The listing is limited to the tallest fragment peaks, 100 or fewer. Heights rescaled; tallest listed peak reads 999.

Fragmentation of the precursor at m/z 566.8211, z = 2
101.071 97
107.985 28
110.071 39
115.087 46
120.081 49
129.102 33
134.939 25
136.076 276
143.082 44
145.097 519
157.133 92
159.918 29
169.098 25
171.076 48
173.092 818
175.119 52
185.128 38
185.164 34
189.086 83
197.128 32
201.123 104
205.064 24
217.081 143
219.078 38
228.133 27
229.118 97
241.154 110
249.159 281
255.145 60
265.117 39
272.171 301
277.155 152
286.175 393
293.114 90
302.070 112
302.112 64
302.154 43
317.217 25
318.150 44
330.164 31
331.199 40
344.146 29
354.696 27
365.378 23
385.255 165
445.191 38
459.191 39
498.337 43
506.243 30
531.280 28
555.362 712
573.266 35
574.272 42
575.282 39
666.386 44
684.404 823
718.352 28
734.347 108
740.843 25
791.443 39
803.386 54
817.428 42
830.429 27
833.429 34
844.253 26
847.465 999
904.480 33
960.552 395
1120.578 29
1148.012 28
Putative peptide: TALYEGLLPR, 99%
Calculated monoisotopic mass: 1131.6288 Da
Error: -1.0 ppm
Matched intensity: 73%
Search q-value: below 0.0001
Source protein: UvrABC system protein A (BSQ49_05845, A0A3S6QPB0)
Location: 222-231
Fragment ions: y1 (175.119), y2 (272.171), y3 (385.255), y4 (498.337), y5 (555.362), y6 (684.404), y7 (847.465), y8 (960.552), b2 (173.092), b3 (286.175), y2-NH3 (255.145), y6-H2O (666.386), a2 (145.097), int(AL-CO) (157.133), int(AL) (185.128), int(LY-CO) (249.159), int(YE-CO) (265.117), int(LY) (277.155), int(YE) (293.114), imm Y (136.076)

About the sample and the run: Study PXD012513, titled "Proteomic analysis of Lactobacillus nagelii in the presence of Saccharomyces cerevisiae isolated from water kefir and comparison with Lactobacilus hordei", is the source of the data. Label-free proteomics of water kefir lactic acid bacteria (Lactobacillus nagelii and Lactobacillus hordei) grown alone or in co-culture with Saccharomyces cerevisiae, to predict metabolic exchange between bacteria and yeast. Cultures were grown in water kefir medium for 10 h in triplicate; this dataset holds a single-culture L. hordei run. Recorded for this sample: organism: Liquorilactobacillus hordei; strain: TMW 1.1822; material: whole culture cells; treatment: none (single culture); time: 10 hour; medium: water kefir medium. Digestion was done with trypsin. The fragmentation method was HCD, and the measurements were made on Q Exactive HF.